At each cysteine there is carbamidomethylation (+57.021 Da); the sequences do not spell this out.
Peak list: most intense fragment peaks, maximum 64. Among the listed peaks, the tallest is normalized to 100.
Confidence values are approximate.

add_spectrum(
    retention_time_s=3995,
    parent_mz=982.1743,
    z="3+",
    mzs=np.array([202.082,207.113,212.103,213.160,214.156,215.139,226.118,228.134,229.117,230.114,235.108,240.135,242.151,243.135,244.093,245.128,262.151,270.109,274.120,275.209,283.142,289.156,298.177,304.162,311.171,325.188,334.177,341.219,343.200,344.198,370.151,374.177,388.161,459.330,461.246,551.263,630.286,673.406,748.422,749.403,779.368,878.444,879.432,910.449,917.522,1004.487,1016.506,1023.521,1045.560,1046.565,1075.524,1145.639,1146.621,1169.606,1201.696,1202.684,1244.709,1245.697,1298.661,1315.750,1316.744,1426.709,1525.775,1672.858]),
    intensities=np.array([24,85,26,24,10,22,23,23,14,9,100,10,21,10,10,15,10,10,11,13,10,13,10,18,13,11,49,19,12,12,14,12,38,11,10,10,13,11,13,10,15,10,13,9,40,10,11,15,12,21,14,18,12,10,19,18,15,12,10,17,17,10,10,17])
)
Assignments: no assignments
Interpretation: unidentified
Neutral mass: 2943.501 Da

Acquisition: The digesting enzyme was trypsin. Spectra were acquired by HCD fragmentation.